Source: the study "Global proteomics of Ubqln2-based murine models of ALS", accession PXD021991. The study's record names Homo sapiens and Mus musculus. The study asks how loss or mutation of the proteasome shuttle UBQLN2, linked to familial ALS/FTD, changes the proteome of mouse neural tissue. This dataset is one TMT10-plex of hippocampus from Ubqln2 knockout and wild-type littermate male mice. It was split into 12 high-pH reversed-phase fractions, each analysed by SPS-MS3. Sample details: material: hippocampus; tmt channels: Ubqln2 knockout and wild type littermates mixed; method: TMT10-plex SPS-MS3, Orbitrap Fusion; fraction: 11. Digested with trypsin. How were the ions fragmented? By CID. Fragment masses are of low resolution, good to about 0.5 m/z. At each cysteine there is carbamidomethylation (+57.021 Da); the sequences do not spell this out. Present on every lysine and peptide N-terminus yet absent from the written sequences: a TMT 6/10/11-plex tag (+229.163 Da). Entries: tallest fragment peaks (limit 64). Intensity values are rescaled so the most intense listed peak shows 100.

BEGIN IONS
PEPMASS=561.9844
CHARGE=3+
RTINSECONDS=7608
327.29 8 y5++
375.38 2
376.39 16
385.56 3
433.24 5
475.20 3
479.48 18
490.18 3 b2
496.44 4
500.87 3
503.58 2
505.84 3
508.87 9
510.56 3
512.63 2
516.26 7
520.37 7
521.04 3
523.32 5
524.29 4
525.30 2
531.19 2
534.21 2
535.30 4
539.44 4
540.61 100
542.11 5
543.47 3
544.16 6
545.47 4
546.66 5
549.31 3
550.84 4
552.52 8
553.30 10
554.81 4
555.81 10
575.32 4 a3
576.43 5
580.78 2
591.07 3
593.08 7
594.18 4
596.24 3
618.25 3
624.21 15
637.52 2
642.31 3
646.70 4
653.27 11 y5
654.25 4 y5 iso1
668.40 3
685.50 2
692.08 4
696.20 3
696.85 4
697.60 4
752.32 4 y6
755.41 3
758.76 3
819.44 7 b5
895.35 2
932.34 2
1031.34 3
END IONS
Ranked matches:
#1 M(ox)IISELVHNNLR, high
Mods: oxidation on M1
Calculated monoisotopic mass: 1682.9341 Da
Precursor error: -1.6 ppm
Intensity explained: 10%
Cleavages seen: 4 of 11
Precursor neutral mass: 1682.931 Da